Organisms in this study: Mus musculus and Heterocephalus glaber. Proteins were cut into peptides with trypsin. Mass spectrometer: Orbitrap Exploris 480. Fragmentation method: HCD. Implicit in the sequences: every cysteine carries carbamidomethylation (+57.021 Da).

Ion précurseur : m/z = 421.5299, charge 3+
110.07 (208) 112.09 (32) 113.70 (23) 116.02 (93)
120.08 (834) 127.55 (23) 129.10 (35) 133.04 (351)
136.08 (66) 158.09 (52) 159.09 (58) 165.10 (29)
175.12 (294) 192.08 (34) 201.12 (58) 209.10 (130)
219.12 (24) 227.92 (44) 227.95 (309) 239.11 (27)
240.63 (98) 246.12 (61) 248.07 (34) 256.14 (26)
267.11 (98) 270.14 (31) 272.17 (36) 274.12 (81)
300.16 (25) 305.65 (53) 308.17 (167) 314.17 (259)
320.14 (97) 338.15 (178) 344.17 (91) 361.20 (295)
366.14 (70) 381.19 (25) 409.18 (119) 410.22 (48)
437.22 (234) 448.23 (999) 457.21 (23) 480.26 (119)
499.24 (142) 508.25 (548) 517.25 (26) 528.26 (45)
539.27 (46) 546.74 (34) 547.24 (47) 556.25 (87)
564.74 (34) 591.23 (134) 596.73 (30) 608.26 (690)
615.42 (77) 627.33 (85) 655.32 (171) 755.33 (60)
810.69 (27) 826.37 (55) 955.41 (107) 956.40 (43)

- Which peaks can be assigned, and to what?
  H immonium (110.07), R-NH3 immonium (112.09), F immonium (120.08), C(cam) immonium (133.04), y1-NH3 (158.09), W immonium (159.09), y1 (175.12), internal AH (209.10), internal SW-CO (246.12), internal CS (248.07), internal HE (267.11), internal SW (274.12), b3 (308.17), internal AHE-H2O (320.14), internal AHE (338.15), y2-NH3 (344.17), y2 (361.20), b4 (437.22), y3 (448.23), a5 (480.26), b5 (508.25), y8^2+ (546.74), y4-NH3 (591.23), y4 (608.26), a6 (627.33), b6 (655.32), y5 (755.33), y6 (826.37), y7 (955.41)

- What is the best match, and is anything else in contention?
  VAHEAFCSWR
How sure: 99%

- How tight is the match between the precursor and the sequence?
  Since the calculated m/z is 421.5294, the error works out to +1.3 ppm.